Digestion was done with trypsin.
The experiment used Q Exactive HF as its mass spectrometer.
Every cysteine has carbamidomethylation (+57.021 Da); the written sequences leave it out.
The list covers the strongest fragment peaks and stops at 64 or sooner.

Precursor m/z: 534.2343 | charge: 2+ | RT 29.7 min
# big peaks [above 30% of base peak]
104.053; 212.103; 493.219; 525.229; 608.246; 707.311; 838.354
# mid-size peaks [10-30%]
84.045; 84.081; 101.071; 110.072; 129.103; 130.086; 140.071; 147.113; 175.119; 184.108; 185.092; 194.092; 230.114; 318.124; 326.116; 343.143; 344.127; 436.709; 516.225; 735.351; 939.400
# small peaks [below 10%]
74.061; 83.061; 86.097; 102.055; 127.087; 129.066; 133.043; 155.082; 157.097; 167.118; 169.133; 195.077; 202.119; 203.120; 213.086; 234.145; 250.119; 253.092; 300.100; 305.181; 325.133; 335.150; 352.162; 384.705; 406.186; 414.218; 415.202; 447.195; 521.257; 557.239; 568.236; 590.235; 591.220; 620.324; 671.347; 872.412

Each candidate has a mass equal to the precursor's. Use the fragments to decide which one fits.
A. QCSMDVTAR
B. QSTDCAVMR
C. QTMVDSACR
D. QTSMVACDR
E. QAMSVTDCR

QTMVDSACR, option C. Count the b and y ions that match: 2 for A, 2 for B, 9 for C, 4 for D and 3 for E.

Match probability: 99%
Assigned peaks:
imm T 74.061
imm Q-NH3 84.045
a1 101.071
imm M 104.053
imm C(cam) 133.043
y1 175.119
a2 202.119
b2-H2O 212.103
b2-NH3 213.086
b2 230.114
y2-NH3 318.124
y2 335.150
b3-H2O 343.143
b3-NH3 344.127
y3 406.186
y4 493.219
p-H2O++ 525.229
b5-H2O 557.239
y5-H2O 590.235
y5-NH3 591.220
y5 608.246
y6 707.311
y7 838.354
y8 939.400